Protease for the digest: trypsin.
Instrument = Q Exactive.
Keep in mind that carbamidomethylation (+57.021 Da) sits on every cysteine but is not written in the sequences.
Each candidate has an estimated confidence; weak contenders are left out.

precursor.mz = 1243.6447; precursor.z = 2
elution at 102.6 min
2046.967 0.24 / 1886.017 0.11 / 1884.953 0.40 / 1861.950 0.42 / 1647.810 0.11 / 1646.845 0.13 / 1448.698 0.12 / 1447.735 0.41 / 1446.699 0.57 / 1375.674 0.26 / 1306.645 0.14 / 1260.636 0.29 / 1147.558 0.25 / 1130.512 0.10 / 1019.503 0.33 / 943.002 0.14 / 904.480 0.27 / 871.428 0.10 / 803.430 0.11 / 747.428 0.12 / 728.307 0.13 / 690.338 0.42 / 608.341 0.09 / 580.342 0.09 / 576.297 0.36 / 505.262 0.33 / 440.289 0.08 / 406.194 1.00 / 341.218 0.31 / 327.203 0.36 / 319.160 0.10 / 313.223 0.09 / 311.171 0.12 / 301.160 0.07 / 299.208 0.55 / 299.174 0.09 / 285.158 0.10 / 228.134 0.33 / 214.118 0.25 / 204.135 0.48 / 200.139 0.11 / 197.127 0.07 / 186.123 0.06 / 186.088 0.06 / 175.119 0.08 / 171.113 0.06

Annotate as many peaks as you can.
204.135 (y2), 319.160 (y3), 406.194 (y4), 505.262 (y5), 576.297 (y6), 690.338 (y7), 803.430 (y8), 904.480 (y9), 1019.503 (y10), 1147.558 (y11), 1260.636 (y12), 1375.674 (y13), 1446.699 (y14), 1646.845 (y16), 1861.950 (y19), 2046.967 (y21), 214.118 (b3), 327.203 (b4), 440.289 (b5), 1130.512 (y11-NH3), 608.341 (b7-NH3), 186.123 (a3), 299.208 (a4), 171.113 (int. GI), 186.088 (int. GQ), 200.139 (int. LN-CO), 228.134 (int. LN), 285.158 (int. NAV), 299.174 (int. LGQ), 341.218 (int. GGIL)

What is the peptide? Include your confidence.
VGGILGQGGTSIADIQDTLNAVSDGK
Posterior probability: 99%
Close rivals: none in contention

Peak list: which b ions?
b3, b4 and b5.

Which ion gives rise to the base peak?
The m/z 406.194 peak is y4, meaning the last 4 residues (SDGK), charge 1+.